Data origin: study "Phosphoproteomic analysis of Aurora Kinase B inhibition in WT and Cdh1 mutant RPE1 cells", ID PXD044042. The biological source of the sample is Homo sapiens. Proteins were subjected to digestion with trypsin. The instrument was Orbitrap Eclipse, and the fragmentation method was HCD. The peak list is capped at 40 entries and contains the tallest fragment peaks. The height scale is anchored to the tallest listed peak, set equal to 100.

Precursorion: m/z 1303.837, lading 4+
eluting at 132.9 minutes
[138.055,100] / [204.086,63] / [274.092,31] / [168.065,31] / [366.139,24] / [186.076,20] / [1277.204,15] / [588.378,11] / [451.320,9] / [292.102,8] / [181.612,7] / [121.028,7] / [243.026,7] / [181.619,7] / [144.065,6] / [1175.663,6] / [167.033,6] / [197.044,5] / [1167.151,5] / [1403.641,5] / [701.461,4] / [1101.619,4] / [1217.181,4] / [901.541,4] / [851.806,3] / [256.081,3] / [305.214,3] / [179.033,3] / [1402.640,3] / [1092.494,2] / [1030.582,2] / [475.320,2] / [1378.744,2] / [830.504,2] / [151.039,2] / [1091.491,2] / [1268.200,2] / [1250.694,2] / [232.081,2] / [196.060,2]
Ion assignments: 138.06 [HexNAc fragment oxonium] | 144.07 [HexNAc fragment oxonium] | 168.07 [HexNAc-2H2O oxonium] | 186.08 [HexNAc-H2O oxonium] | 204.09 [HexNAc oxonium] | 274.09 [NeuAc-H2O oxonium] | 292.10 [NeuAc oxonium] | 305.21 [intact tag] | 366.14 [HexHexNAc oxonium] | 451.32 [y1] | 475.32 [b2] | 588.38 [y2] | 701.46 [y3] | 830.50 [y4] | 851.81 [Y1 3+] | 901.54 [y5] | 1030.58 [y6] | 1101.62 [y7] | 1175.66 [Y0 2+] | 1277.20 [Y1 2+] | 1378.74 [Y2 2+]
Interpretation: [+304.2071]-GLGFN[+2861.0001]LTELAEAEIHK[+304.2071] selected as M+1 - strong
Modified residues: a TMTpro tag on the N-terminus, an N-glycan of composition HexNAc5Hex6NeuAc3 on N5 and a TMTpro tag on K16 | Formula: C203[13C]14H350N30[15N]4O110 | Share of listed intensity explained: 82% | Cleavages seen: 8 of 15 | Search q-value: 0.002 | Protein's organism: Bos taurus | Neutral mass: 5211.319 Da (M+1 peak) | Order not fixed by the main ion series: G1-L2, G3-L9